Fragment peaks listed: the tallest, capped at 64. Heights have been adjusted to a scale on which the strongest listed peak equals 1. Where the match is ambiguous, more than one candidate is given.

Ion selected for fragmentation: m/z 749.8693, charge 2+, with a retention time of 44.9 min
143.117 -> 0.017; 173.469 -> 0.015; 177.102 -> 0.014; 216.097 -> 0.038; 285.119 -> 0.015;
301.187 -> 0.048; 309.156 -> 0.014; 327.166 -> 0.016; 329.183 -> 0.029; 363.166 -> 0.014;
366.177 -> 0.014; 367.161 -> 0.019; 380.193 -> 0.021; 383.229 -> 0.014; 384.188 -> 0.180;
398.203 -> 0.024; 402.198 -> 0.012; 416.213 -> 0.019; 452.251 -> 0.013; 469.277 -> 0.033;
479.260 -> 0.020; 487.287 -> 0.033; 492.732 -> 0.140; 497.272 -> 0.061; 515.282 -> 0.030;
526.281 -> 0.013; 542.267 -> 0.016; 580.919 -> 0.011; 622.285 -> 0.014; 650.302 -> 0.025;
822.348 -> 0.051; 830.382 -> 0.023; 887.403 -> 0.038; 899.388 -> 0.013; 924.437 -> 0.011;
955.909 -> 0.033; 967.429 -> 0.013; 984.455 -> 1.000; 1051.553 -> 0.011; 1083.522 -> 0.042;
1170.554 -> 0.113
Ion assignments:
- y10, 984.455
- y10^2+, 492.732
- b13, 1170.554
- b6-H2O, 497.272
- a4, 301.187
- b12, 1083.522
- b3, 216.097
- y9, 887.403
- a6, 487.287
- b6, 515.282
- b4, 329.183
- b5-H2O, 398.203
- y8, 830.382
- b5, 416.213
- y11^2+, 542.267
- y10-NH3, 967.429
Peptide matches:
  SAGISVPGPM[Dioxidation]GPSGPR, 0.85
Chemical formula: C62H103N19O22S; Monoisotopic mass: 1497.7246 Da; Error: -0.4 ppm; Matched intensity: 73%

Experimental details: Organism(s): Sus scrofa. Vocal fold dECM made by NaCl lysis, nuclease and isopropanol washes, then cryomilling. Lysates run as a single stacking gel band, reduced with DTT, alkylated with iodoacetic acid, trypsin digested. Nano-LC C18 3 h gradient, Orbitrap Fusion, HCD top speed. Protein cleavage by trypsin. Acquisition was done on Orbitrap Fusion.